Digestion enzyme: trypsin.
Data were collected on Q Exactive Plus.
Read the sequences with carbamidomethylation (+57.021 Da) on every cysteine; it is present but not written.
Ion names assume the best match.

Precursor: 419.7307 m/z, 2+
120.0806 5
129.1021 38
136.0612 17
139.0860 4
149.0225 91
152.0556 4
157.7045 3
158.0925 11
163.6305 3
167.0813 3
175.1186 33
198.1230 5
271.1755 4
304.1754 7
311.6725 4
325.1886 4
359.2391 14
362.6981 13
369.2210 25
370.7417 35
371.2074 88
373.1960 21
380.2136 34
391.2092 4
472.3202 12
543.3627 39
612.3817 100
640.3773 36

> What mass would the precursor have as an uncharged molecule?
M = (m/z − 1.00728) × 2 = 837.447 Da.

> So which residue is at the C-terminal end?
It is arginine (R).

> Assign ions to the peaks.
175.1186 (y1 +R) | 359.2391 (y3 +AL) | 472.3202 (y4 +L) | 543.3627 (y5 +A) | 158.0925 (y1-NH3) | 271.1755 (y2-NH3) | 612.3817 (y6-H3PO4) | 198.1230 (b2-H3PO4) | 370.7417 (parent-H3PO4++)

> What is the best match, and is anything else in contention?
KS(+79.97)ALALR
Posterior probability: 99%